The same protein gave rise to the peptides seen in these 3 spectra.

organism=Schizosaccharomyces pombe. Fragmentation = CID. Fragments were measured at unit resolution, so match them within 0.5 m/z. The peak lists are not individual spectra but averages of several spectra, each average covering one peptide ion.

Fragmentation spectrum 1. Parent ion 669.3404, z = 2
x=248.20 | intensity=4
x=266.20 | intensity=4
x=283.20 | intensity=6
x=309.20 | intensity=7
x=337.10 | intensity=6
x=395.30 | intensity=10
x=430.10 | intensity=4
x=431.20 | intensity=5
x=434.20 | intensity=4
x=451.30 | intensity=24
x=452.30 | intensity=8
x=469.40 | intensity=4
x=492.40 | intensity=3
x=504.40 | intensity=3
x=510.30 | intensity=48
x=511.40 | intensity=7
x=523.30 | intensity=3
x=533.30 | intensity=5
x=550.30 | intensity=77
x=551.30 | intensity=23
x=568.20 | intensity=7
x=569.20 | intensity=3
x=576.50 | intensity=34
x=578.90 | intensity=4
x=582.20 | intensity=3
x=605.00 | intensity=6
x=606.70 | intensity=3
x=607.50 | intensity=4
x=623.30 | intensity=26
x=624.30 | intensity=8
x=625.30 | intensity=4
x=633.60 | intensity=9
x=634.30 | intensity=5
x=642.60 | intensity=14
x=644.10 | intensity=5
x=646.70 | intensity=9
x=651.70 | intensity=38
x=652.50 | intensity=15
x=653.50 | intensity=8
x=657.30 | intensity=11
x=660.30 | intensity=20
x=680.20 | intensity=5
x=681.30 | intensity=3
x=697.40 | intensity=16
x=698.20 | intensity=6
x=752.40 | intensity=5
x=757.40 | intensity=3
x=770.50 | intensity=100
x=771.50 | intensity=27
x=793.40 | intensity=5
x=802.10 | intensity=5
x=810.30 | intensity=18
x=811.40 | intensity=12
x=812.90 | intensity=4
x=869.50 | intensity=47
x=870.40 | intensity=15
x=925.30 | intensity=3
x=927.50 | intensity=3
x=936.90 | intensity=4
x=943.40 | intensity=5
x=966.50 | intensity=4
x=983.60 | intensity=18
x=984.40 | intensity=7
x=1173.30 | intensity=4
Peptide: EGPANVFIDFTK
Estimated confidence: 99%
Lower-ranked matches: none in contention
Annotation:
x=248.20 | intensity=4 | assignment=y2
x=266.20 | intensity=4 | assignment=b3-H2O
x=283.20 | intensity=6 | assignment=?
x=309.20 | intensity=7 | assignment=?
x=337.10 | intensity=6 | assignment=?
x=395.30 | intensity=10 | assignment=y3
x=430.10 | intensity=4 | assignment=?
x=431.20 | intensity=5 | assignment=?
x=434.20 | intensity=4 | assignment=?
x=451.30 | intensity=24 | assignment=b5-H2O
x=452.30 | intensity=8 | assignment=?
x=469.40 | intensity=4 | assignment=b5
x=492.40 | intensity=3 | assignment=?
x=504.40 | intensity=3 | assignment=?
x=510.30 | intensity=48 | assignment=y4
x=511.40 | intensity=7 | assignment=y4 isotope
x=523.30 | intensity=3 | assignment=?
x=533.30 | intensity=5 | assignment=?
x=550.30 | intensity=77 | assignment=b6-H2O
x=551.30 | intensity=23 | assignment=?
x=568.20 | intensity=7 | assignment=?
x=569.20 | intensity=3 | assignment=?
x=576.50 | intensity=34 | assignment=y10 2+
x=578.90 | intensity=4 | assignment=?
x=582.20 | intensity=3 | assignment=?
x=605.00 | intensity=6 | assignment=y11 2+
x=606.70 | intensity=3 | assignment=?
x=607.50 | intensity=4 | assignment=?
x=623.30 | intensity=26 | assignment=y5
x=624.30 | intensity=8 | assignment=y5 isotope
x=625.30 | intensity=4 | assignment=?
x=633.60 | intensity=9 | assignment=?
x=634.30 | intensity=5 | assignment=?
x=642.60 | intensity=14 | assignment=?
x=644.10 | intensity=5 | assignment=?
x=646.70 | intensity=9 | assignment=?
x=651.70 | intensity=38 | assignment=?
x=652.50 | intensity=15 | assignment=?
x=653.50 | intensity=8 | assignment=?
x=657.30 | intensity=11 | assignment=?
x=660.30 | intensity=20 | assignment=p-H2O 2+
x=680.20 | intensity=5 | assignment=?
x=681.30 | intensity=3 | assignment=?
x=697.40 | intensity=16 | assignment=b7-H2O
x=698.20 | intensity=6 | assignment=?
x=752.40 | intensity=5 | assignment=y6-H2O
x=757.40 | intensity=3 | assignment=?
x=770.50 | intensity=100 | assignment=y6
x=771.50 | intensity=27 | assignment=y6 isotope
x=793.40 | intensity=5 | assignment=?
x=802.10 | intensity=5 | assignment=?
x=810.30 | intensity=18 | assignment=?
x=811.40 | intensity=12 | assignment=?
x=812.90 | intensity=4 | assignment=?
x=869.50 | intensity=47 | assignment=y7
x=870.40 | intensity=15 | assignment=y7 isotope
x=925.30 | intensity=3 | assignment=?
x=927.50 | intensity=3 | assignment=?
x=936.90 | intensity=4 | assignment=?
x=943.40 | intensity=5 | assignment=b9
x=966.50 | intensity=4 | assignment=y8-NH3
x=983.60 | intensity=18 | assignment=y8
x=984.40 | intensity=7 | assignment=y8 isotope
x=1173.30 | intensity=4 | assignment=?

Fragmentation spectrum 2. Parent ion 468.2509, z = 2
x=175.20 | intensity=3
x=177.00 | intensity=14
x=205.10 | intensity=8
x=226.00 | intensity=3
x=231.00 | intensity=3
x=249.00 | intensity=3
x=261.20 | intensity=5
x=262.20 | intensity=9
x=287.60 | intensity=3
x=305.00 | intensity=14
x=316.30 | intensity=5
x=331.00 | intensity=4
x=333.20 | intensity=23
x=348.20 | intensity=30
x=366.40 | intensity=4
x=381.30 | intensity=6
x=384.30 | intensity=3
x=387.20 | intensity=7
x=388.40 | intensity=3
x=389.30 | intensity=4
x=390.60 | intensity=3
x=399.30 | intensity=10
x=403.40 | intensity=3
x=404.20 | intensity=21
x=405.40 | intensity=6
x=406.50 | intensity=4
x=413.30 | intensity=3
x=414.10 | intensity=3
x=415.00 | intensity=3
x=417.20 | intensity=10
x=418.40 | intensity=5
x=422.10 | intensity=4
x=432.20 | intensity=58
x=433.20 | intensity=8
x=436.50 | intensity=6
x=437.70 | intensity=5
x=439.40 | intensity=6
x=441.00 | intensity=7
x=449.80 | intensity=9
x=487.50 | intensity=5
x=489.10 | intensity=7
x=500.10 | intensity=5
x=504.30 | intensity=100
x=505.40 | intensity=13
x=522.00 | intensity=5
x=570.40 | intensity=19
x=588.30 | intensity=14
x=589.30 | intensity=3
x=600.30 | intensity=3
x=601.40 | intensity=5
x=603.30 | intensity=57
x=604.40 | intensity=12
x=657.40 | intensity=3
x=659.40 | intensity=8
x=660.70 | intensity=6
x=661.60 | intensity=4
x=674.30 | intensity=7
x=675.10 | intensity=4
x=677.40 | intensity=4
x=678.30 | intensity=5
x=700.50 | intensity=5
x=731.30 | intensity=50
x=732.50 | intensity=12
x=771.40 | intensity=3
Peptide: GFGAVGVSNK
Estimated confidence: 99%
Lower-ranked matches: none in contention
Annotation:
x=175.20 | intensity=3 | assignment=?
x=177.00 | intensity=14 | assignment=a2
x=205.10 | intensity=8 | assignment=b2
x=226.00 | intensity=3 | assignment=?
x=231.00 | intensity=3 | assignment=?
x=249.00 | intensity=3 | assignment=?
x=261.20 | intensity=5 | assignment=y2
x=262.20 | intensity=9 | assignment=b3
x=287.60 | intensity=3 | assignment=?
x=305.00 | intensity=14 | assignment=?
x=316.30 | intensity=5 | assignment=?
x=331.00 | intensity=4 | assignment=?
x=333.20 | intensity=23 | assignment=b4
x=348.20 | intensity=30 | assignment=y3
x=366.40 | intensity=4 | assignment=?
x=381.30 | intensity=6 | assignment=?
x=384.30 | intensity=3 | assignment=?
x=387.20 | intensity=7 | assignment=?
x=388.40 | intensity=3 | assignment=?
x=389.30 | intensity=4 | assignment=?
x=390.60 | intensity=3 | assignment=?
x=399.30 | intensity=10 | assignment=?
x=403.40 | intensity=3 | assignment=?
x=404.20 | intensity=21 | assignment=a5
x=405.40 | intensity=6 | assignment=?
x=406.50 | intensity=4 | assignment=?
x=413.30 | intensity=3 | assignment=?
x=414.10 | intensity=3 | assignment=?
x=415.00 | intensity=3 | assignment=?
x=417.20 | intensity=10 | assignment=?
x=418.40 | intensity=5 | assignment=?
x=422.10 | intensity=4 | assignment=?
x=432.20 | intensity=58 | assignment=b5
x=433.20 | intensity=8 | assignment=b5 isotope
x=436.50 | intensity=6 | assignment=?
x=437.70 | intensity=5 | assignment=?
x=439.40 | intensity=6 | assignment=?
x=441.00 | intensity=7 | assignment=?
x=449.80 | intensity=9 | assignment=?
x=487.50 | intensity=5 | assignment=?
x=489.10 | intensity=7 | assignment=?
x=500.10 | intensity=5 | assignment=?
x=504.30 | intensity=100 | assignment=y5
x=505.40 | intensity=13 | assignment=y5 isotope
x=522.00 | intensity=5 | assignment=?
x=570.40 | intensity=19 | assignment=?
x=588.30 | intensity=14 | assignment=b7
x=589.30 | intensity=3 | assignment=b7 isotope
x=600.30 | intensity=3 | assignment=?
x=601.40 | intensity=5 | assignment=?
x=603.30 | intensity=57 | assignment=y6
x=604.40 | intensity=12 | assignment=y6 isotope
x=657.40 | intensity=3 | assignment=?
x=659.40 | intensity=8 | assignment=?
x=660.70 | intensity=6 | assignment=?
x=661.60 | intensity=4 | assignment=?
x=674.30 | intensity=7 | assignment=y7
x=675.10 | intensity=4 | assignment=?
x=677.40 | intensity=4 | assignment=?
x=678.30 | intensity=5 | assignment=?
x=700.50 | intensity=5 | assignment=?
x=731.30 | intensity=50 | assignment=y8
x=732.50 | intensity=12 | assignment=?
x=771.40 | intensity=3 | assignment=b9-H2O

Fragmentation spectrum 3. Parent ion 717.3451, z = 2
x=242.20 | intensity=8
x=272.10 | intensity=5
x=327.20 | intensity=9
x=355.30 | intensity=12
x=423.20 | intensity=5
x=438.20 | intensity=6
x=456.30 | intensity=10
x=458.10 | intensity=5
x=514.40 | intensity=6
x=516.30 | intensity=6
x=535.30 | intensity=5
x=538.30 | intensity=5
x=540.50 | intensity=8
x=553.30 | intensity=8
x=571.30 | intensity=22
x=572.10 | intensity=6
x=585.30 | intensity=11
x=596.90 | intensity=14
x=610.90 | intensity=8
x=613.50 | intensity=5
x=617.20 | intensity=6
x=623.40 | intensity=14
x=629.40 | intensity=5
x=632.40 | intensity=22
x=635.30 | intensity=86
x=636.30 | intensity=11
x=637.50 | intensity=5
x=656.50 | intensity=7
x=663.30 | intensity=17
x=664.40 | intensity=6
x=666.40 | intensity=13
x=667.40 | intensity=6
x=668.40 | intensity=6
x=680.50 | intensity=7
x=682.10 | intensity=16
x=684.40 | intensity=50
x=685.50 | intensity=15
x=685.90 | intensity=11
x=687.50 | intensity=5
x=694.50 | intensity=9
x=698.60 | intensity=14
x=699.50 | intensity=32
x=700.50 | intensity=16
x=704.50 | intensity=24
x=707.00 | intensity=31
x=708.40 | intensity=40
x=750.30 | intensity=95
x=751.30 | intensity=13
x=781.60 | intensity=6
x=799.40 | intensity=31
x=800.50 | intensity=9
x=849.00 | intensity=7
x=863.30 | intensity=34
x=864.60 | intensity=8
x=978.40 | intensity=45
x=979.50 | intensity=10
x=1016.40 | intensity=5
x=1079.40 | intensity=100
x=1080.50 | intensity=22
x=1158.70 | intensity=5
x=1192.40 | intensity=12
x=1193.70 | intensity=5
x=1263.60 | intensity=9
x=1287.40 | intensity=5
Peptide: AVAITDIDPDM(ox)EK
Estimated confidence: 99%
Lower-ranked matches: none in contention
Annotation:
x=242.20 | intensity=8 | assignment=b3
x=272.10 | intensity=5 | assignment=?
x=327.20 | intensity=9 | assignment=a4
x=355.30 | intensity=12 | assignment=b4
x=423.20 | intensity=5 | assignment=y3
x=438.20 | intensity=6 | assignment=b5-H2O
x=456.30 | intensity=10 | assignment=b5
x=458.10 | intensity=5 | assignment=?
x=514.40 | intensity=6 | assignment=?
x=516.30 | intensity=6 | assignment=?
x=535.30 | intensity=5 | assignment=?
x=538.30 | intensity=5 | assignment=y4
x=540.50 | intensity=8 | assignment=y9 2+
x=553.30 | intensity=8 | assignment=b6-H2O
x=571.30 | intensity=22 | assignment=b6
x=572.10 | intensity=6 | assignment=?
x=585.30 | intensity=11 | assignment=?
x=596.90 | intensity=14 | assignment=y10 2+
x=610.90 | intensity=8 | assignment=?
x=613.50 | intensity=5 | assignment=?
x=617.20 | intensity=6 | assignment=y5-H2O
x=623.40 | intensity=14 | assignment=y11-H2O 2+
x=629.40 | intensity=5 | assignment=?
x=632.40 | intensity=22 | assignment=y11 2+
x=635.30 | intensity=86 | assignment=y5
x=636.30 | intensity=11 | assignment=y5 isotope
x=637.50 | intensity=5 | assignment=?
x=656.50 | intensity=7 | assignment=?
x=663.30 | intensity=17 | assignment=?
x=664.40 | intensity=6 | assignment=?
x=666.40 | intensity=13 | assignment=b7-H2O
x=667.40 | intensity=6 | assignment=?
x=668.40 | intensity=6 | assignment=?
x=680.50 | intensity=7 | assignment=?
x=682.10 | intensity=16 | assignment=y12 2+
x=684.40 | intensity=50 | assignment=b7
x=685.50 | intensity=15 | assignment=b7 isotope
x=685.90 | intensity=11 | assignment=?
x=687.50 | intensity=5 | assignment=?
x=694.50 | intensity=9 | assignment=?
x=698.60 | intensity=14 | assignment=?
x=699.50 | intensity=32 | assignment=?
x=700.50 | intensity=16 | assignment=?
x=704.50 | intensity=24 | assignment=?
x=707.00 | intensity=31 | assignment=?
x=708.40 | intensity=40 | assignment=p-H2O 2+
x=750.30 | intensity=95 | assignment=y6
x=751.30 | intensity=13 | assignment=y6 isotope
x=781.60 | intensity=6 | assignment=?
x=799.40 | intensity=31 | assignment=b8
x=800.50 | intensity=9 | assignment=b8 isotope
x=849.00 | intensity=7 | assignment=?
x=863.30 | intensity=34 | assignment=y7
x=864.60 | intensity=8 | assignment=?
x=978.40 | intensity=45 | assignment=y8
x=979.50 | intensity=10 | assignment=y8 isotope
x=1016.40 | intensity=5 | assignment=?
x=1079.40 | intensity=100 | assignment=y9
x=1080.50 | intensity=22 | assignment=y9 isotope
x=1158.70 | intensity=5 | assignment=b11
x=1192.40 | intensity=12 | assignment=y10
x=1193.70 | intensity=5 | assignment=?
x=1263.60 | intensity=9 | assignment=y11
x=1287.40 | intensity=5 | assignment=?

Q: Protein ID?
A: Cell wall alpha-1,3-glucan synthase ags1 (ags1, Q9USK8).